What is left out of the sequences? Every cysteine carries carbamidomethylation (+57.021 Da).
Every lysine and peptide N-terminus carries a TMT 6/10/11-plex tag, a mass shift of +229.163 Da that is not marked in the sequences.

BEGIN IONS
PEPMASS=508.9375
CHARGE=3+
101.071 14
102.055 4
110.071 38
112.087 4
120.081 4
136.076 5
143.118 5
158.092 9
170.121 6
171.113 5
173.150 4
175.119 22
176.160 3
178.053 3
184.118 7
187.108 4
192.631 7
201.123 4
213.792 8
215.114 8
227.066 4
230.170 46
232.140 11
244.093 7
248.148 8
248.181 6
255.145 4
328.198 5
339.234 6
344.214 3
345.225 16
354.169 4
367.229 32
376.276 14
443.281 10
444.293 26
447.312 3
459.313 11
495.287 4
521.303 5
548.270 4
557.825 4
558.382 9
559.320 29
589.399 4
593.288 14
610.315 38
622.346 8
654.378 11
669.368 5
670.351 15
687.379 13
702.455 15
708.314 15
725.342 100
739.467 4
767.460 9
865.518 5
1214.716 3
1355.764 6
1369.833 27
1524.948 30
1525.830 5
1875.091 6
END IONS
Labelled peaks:
mz,ion
101.07,Imm-Q
110.07,Imm-H
112.09,Imm-R-NH3
143.12,int. IG-CO
158.09,y1-NH3
171.11,int. IG
175.12,y1
184.12,b1^2
215.11,y2-NH3
230.17,whole tag
232.14,y2
244.09,int. QD
248.15,b2^2
328.20,y3-NH3
339.23,a1
345.23,y3
354.17,b4-H2O^2
367.23,b1
444.29,y4
495.29,b2
559.32,y5
593.29,b3-NH3
610.32,b3
669.37,y6-H2O
670.35,y6-NH3
687.38,y6
708.31,b4-NH3
725.34,b4
First choice: HQDDLQDVIGR (confident)
Modified residues: only the fixed ones; Chemical formula: C61[13C]4H106N19[15N]O22; Calculated monoisotopic mass: 1523.7895 Da; Precursor mass error: +0.8 ppm; Backbone bonds with an ion: 10 of 10; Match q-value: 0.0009

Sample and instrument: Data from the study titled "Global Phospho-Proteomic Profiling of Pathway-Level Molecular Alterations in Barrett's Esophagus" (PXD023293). Biological source: Homo sapiens. Conditions of this sample: material: esophageal biopsy; multiplexed: Barrett's esophagus, paired adjacent normal and non-Barrett's control biopsies. Digestion enzyme: trypsin. MS instrument: Q Exactive HF-X. Fragments with a clear isotope pattern were recalculated as singly charged ions.